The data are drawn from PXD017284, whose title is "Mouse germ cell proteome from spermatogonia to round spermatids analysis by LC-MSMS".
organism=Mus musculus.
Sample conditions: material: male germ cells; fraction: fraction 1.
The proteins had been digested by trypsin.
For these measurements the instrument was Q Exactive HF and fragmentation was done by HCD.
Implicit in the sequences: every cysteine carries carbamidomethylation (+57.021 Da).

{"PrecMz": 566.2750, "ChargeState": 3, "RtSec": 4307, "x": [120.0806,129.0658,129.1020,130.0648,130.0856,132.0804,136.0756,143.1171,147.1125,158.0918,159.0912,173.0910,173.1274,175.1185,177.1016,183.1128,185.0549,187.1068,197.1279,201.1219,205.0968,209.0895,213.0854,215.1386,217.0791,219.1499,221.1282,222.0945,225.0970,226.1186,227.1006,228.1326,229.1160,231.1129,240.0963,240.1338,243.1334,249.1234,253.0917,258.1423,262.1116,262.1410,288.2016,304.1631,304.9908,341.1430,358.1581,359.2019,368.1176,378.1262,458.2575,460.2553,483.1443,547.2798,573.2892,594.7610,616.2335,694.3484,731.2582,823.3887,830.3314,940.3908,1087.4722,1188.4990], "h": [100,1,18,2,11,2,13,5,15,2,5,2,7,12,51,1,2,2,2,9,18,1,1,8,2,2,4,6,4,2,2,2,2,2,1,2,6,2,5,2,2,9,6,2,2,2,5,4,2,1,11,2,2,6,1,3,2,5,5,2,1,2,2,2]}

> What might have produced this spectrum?
LEDIFQQEFSTPSR
Est. probability: 99%

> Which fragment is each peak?
- imm. F, 120.0806
- y1-NH3, 158.0918
- y1, 175.1185
- a2, 215.1386
- b2, 243.1334
- b3, 358.1581
- y3, 359.2019
- y4, 460.2553
- y5, 547.2798
- y6, 694.3484
- y7, 823.3887

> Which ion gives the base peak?
m/z 120.0806: imm. F, the immonium ion of phenylalanine.

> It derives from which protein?
Sentrin-specific protease 3 (Senp3, Q9EP97), residues 337 to 350.